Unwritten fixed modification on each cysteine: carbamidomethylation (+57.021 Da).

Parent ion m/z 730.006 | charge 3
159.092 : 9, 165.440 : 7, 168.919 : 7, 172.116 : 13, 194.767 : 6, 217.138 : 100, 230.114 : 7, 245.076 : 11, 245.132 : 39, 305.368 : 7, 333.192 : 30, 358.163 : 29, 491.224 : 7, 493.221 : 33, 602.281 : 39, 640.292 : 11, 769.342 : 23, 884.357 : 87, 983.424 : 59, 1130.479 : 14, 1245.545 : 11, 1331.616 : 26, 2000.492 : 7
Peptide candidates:
1) MIIEDITQNFVDEFCWK, 99%
Modifications: only the fixed ones
Chemical formula: C99H146N22O30S2
Share of listed intensity explained: 85%
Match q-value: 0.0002
Protein: Argininosuccinate synthase (BJF96_g8571, A0A2J8D106)
Measured neutral mass: 2186.996 Da
Order not fixed by the main ion series: M1-I2, I3-D5, I6-N9, W16-K17
Peak labels: 333.192: y2+, 493.221: y3+, 640.292: y4+, 769.342: y5+, 884.357: y6+, 983.424: y7+, 1130.479: y8+, 245.132: b2+, 602.281: b5+, 217.138: a2+, 230.114: int(TQ), 245.076: int(ED), 358.163: int(IED), 491.224: int(TQNF), 159.092: immonium W

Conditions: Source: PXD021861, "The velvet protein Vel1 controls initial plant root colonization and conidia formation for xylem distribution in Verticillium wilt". Sample species: Verticillium dahliae JR2. The sample: strain: JR2; material: mycelium; medium: potato dextrose medium; time: 72 h growth; extract: GFP-Trap affinity pull-down. The protease used was trypsin. Acquisition was done on Q Exactive HF. Fragment m/z values are singly charged equivalents where a charge could be assigned, and as recorded otherwise.